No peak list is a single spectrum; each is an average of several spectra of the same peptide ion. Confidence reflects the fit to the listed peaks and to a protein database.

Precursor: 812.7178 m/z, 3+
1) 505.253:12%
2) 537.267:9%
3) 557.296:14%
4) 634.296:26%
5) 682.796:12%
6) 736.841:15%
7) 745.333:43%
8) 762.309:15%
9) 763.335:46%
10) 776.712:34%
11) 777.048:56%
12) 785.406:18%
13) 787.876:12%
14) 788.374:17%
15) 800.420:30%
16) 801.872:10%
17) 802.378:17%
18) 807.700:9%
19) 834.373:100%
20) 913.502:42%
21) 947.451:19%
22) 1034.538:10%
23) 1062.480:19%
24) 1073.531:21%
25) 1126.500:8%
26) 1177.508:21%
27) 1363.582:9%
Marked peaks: 505.253 is y5 | 537.267 is b9++ | 634.296 is y6 | 745.333 is b12++ | 762.309 is y13++ | 763.335 is y7 | 800.420 is b7 | 801.872 is b13++ | 802.378 is b13++ isotope | 834.373 is y8 | 913.502 is b8 | 947.451 is y9 | 1062.480 is y10 | 1073.531 is b9 | 1126.500 is y19++ | 1177.508 is y11 | 1363.582 is y12
Candidates:
- LAFKPENIC[Carbamidomethyl]WDDIAEEAETGK	firm, 99%
Monoisotopic mass: 2435.1315 Da | Intensity explained: 70% | Bonds covered: 11 of 20

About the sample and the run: Taxonomy: Zea mays. Spectra were acquired by CID fragmentation.